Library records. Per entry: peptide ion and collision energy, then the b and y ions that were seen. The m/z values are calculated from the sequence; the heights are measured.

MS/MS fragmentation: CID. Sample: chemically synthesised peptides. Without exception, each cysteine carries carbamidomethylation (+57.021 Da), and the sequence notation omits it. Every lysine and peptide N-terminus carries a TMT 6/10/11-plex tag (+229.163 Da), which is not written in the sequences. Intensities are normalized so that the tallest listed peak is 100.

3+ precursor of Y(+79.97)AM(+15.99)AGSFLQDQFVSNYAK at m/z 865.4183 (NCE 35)
376.276	41	y1
447.313	36	y2
455.763	1	y6++
473.200	25	b1
529.298	4	y7++
544.237	5	b2
593.327	5	y8++
610.376	20	y3
650.840	5	y9++
691.272	9	b3
714.870	11	y10++
724.419	24	y4
762.310	16	b4
771.412	11	y11++
811.451	64	y5
819.331	20	b5
844.946	100	y12++
888.462	9	y13++
906.363	5	b6
910.520	25	y6
916.973	5	y14++
952.491	4	y15++
1026.009	6	y16++
1053.431	11	b7
1057.588	12	y7
1061.527	5	y17++
1166.516	18	b8
1185.646	5	y8
1294.574	8	b9
1300.673	4	y9
1409.601	4	b10
1428.732	1	y10
1537.660	4	b11
1684.728	1	b12
1783.796	1	b13

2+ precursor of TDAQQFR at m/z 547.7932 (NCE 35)
175.119	9	y1
322.187	3	y2
331.218	7	b1
446.245	85	b2
450.246	3	y3
517.282	28	b3
578.305	3	y4
645.341	23	b4
649.342	100	y5
764.369	13	y6
773.399	33	b5
920.468	15	b6

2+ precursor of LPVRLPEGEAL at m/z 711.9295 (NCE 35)
343.254	33	b1
404.784	1	b5++
453.310	1	b6++
518.246	35	y5
539.375	3	b3
546.342	4	b8++
610.864	56	b9++
615.298	8	y6
646.382	33	b10++
695.477	4	b4
728.383	3	y7
808.561	4	b5
884.484	2	y8
983.552	1	y9
1034.656	2	b7
1080.605	100	y10
1220.720	4	b9

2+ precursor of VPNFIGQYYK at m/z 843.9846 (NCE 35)
329.239	20	b1
376.276	6	y1
444.245	2	y5++
539.339	10	y2
540.334	3	b3
679.869	14	y9++
687.403	8	b4
702.402	12	y3
800.487	9	b5
830.461	3	y4
857.508	2	b6
887.482	33	y5
985.567	5	b7
1000.567	12	y6
1147.635	7	y7
1148.630	5	b8
1261.678	2	y8
1311.693	4	b9
1358.731	100	y9

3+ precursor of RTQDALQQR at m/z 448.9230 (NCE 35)
175.119	20	y1
193.639	3	b1++
216.122	2	y3++
244.163	3	b2++
272.664	7	y4++
303.178	11	y2
308.192	11	b3++
365.706	100	b4++
386.271	6	b1
401.224	26	b5++
431.236	50	y3
457.766	23	b6++
480.249	2	y8++
487.319	7	b2
521.796	59	b7++
544.320	24	y4
585.825	44	b8++
615.357	52	y5
730.384	8	y6
801.442	3	b5
858.443	1	y7
914.526	2	b6
1042.584	2	b7

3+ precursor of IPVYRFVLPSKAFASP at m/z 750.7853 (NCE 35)
343.254	12	b1
429.774	3	b5++
503.308	1	b6++
539.375	4	b3
552.842	2	b7++
609.384	5	b8++
701.426	1	b10++
702.439	9	b4
880.055	2	b11++
906.024	5	y14++
915.574	3	b12++
936.535	1	y7
954.551	100	y15++
989.108	6	b13++
1024.627	7	b14++
1033.588	10	y8
1068.143	5	b15++
1146.672	2	y9
1217.761	3	b8
1392.809	1	y11

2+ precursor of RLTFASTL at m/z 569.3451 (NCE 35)
233.150	20	y2
320.182	4	y3
374.239	14	b4++
386.271	14	b1
391.219	1	y4
409.758	23	b5++
453.274	53	b6++
499.355	7	b2
503.798	100	b7++
538.287	16	y5
600.403	7	b3
639.335	1	y6
747.471	12	b4
752.419	1	y7
818.509	37	b5
905.541	33	b6
1006.588	10	b7